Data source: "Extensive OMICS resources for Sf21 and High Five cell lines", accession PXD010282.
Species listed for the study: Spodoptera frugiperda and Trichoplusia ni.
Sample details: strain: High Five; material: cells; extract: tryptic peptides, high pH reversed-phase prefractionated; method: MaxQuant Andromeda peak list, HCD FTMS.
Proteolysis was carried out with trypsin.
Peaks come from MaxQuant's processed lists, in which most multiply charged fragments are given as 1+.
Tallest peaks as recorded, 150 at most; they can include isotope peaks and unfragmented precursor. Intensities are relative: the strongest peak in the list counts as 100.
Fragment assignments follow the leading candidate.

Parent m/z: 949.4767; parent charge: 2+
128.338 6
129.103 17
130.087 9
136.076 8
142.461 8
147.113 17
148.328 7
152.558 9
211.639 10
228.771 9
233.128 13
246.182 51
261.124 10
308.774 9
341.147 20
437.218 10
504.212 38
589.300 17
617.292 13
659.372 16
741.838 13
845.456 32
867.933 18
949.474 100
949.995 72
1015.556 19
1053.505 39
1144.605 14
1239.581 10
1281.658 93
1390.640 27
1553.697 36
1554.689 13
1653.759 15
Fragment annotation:
  147.113 y1 +K
  246.182 y2 +V
  659.372 y7
  845.456 y8 +W
  1015.556 y10 +GI
  1144.605 y11 +E
  1281.658 y12 +H
  867.933 y16^2
  261.124 b2 +YP
  504.212 b4 +NE
  617.292 b5 +I
  1053.505 b9
  1239.581 b10 +W
  741.838 b13^2 +GGE
  1553.697 b14 +A
  129.103 y1-H2O
  130.087 y1-NH3
  233.128 a2
  589.300 a5
  949.474 p^2
  341.147 int PNE
  437.218 int IHEG
  136.076 immonium Y
  1554.689 b14 isotope
Candidates: {"YPNEIHEGIWGGEAVVK": "99%"}
Modifications: none; Elemental formula: C87H128N22O26; Intensity explained: 78%; Backbone bonds with an ion: 12 of 16; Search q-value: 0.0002; From protein: 39S ribosomal protein L28, mitochondrial (LOC113508020, A0A7E5X0T5); Residues: 79-95; Observed mass: 1896.939 Da; Residues the ladder does not order: N3-E4, G8-I9, G11-E13